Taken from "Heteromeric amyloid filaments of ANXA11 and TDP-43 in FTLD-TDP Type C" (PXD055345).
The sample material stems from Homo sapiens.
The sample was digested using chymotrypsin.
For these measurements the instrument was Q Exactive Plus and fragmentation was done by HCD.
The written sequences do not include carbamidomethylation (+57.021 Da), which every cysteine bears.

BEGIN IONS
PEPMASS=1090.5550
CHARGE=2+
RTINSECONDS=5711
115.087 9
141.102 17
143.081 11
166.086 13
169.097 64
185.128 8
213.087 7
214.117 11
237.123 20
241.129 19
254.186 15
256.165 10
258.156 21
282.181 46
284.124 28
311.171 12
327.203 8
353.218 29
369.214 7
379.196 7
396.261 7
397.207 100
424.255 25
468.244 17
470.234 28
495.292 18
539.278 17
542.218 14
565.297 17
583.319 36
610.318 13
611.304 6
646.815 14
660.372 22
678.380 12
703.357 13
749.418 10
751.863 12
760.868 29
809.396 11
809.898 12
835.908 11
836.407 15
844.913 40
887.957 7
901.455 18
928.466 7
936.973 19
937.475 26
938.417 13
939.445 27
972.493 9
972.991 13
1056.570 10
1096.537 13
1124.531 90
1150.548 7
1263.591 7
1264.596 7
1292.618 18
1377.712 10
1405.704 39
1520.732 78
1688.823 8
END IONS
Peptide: TRPDLPSGDGQPALDPAIAAAF
Match probability: 0.99
Monoisotopic mass: 2179.0909 Da
Explained intensity: 88%
Taxon: Homo sapiens
Observed mass: 2179.095 Da
Residues whose order the peaks leave open: T1-R2, P3-D4, P6-D9, G10-Q11, P12-A13
Labelled peaks:
  397.207 PALD internal
  1124.531 b11
  1520.732 b15
  169.097 PA internal
  282.181 PAL internal
  844.913 b17^2
  1405.704 b14
  583.319 b5
  353.218 PAIA internal
  760.868 b15^2
  470.234 b4
  284.124 DPA internal
  939.445 b9
  937.475 b19^2 13C
  424.255 PAIAA internal
  660.372 y7
  258.156 b2
  237.123 y2
  936.973 b19^2
  241.129 b2-17
  495.292 PAIAAA internal
  1292.618 b13
  901.455 b18^2
  565.297 PALDPA internal
  141.102 PA-28 internal
  836.407 b17-17^2
  542.218 PSGDGQ internal
  646.815 b13^2
  1096.537 a11
  703.357 b14^2
  166.086 y1
  972.991 b20^2 13C
  809.898 b16^2 13C
  751.863 b15-18^2
  809.396 b16^2
  214.117 AAA internal
  143.081 AA internal
  835.908 b17-18^2
  256.165 AIA internal
  1377.712 a14
  1056.570 y11
  972.493 b20^2
  115.087 AA-28 internal
  1688.823 b17
  327.203 AIAA internal
  185.128 AL internal
  213.087 PD internal
  379.196 y4
  928.466 b19-17^2